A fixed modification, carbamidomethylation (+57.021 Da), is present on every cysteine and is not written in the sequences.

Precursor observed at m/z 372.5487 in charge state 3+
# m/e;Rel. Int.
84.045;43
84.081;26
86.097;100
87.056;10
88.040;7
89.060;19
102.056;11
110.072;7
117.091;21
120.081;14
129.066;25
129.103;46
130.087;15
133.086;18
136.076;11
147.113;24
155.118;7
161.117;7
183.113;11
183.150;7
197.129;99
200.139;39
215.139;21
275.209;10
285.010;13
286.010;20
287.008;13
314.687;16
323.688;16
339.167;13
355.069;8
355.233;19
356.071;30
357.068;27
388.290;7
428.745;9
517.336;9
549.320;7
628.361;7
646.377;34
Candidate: ELNIEEIKK
Certainty: 70%
Runners-up: EINIEEIKK, probability 25%
Neutral mass: 1114.624 Da
Assigned peaks, assuming the first: 147.113 (y1), 275.209 (y2), 388.290 (y3), 517.336 (y4), 646.377 (y5), 323.688 (y5 2+), 129.103 (y1-H2O), 130.087 (y1-NH3), 628.361 (y5-H2O), 314.687 (y5-H2O 2+), 428.745 (y7-NH3 2+), 339.167 (b3-H2O), 102.056 (a1), 215.139 (a2), 84.045 (E-H2O immonium), 84.081 (K-NH3 immonium), 86.097 (L/I immonium), 87.056 (N immonium)

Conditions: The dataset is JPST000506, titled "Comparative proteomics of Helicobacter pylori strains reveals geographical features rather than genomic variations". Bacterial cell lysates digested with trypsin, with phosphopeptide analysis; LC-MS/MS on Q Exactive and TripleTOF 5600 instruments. Experimental condition: organism: Helicobacter pylori. Proteolytic enzyme: trypsin.